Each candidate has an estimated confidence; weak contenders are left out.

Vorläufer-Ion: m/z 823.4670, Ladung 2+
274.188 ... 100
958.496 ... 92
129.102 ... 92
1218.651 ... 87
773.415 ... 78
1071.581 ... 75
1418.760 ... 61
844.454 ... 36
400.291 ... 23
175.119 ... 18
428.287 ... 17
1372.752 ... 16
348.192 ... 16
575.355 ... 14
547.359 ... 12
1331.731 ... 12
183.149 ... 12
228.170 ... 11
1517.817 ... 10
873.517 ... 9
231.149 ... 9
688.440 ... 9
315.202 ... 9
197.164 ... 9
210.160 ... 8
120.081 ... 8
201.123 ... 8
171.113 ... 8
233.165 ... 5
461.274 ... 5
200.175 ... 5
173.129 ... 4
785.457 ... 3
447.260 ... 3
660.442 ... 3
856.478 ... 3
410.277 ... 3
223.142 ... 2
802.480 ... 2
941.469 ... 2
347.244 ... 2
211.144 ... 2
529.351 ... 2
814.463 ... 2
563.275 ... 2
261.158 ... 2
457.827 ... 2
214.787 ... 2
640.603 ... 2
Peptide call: KVSIFINAPLSSDVR [99%]
Formula: C74H124N20O22
Theoretical neutral mass: 1644.9199 Da
Mass error: -0.3 ppm
Matched intensity: 84%
Protein match: SnoaL-like domain-containing protein (NVIE_013000, A0A060HJT8)
Fragment annotation: 120.081 -> imm F | 173.129 -> int(SI-CO) | 175.119 -> y1 | 200.175 -> a2 | 201.123 -> int(SI) | 210.160 -> b2-H2O | 211.144 -> b2-NH3 | 228.170 -> b2 | 233.165 -> int(IF-CO) | 261.158 -> int(IF) | 274.188 -> y2 | 315.202 -> b3 | 348.192 -> int(SIF) | 400.291 -> a4 | 410.277 -> b4-H2O | 428.287 -> b4 | 447.260 -> int(VSIF) | 461.274 -> int(SIFI) | 547.359 -> a5 | 563.275 -> y5 | 575.355 -> b5 | 660.442 -> a6 | 688.440 -> b6 | 773.415 -> y7 | 785.457 -> b7-NH3 | 802.480 -> b7 | 814.463 -> precursor-H2O++ | 844.454 -> y8 | 873.517 -> b8 | 941.469 -> y9-NH3 | 958.496 -> y9 | 1071.581 -> y10 | 1218.651 -> y11 | 1331.731 -> y12 | 1372.752 -> b13 | 1418.760 -> y13 | 1517.817 -> y14

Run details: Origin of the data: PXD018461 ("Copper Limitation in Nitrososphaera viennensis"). Sample: Nitrososphaera viennensis EN76. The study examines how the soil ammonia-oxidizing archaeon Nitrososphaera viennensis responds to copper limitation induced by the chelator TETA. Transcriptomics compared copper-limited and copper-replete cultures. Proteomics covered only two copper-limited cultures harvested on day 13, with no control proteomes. Cleavage enzyme: trypsin. Instrument of acquisition: Q Exactive Plus. These are deconvoluted peaks, so an ion of higher charge, the precursor included, can appear at its 1+ m/z.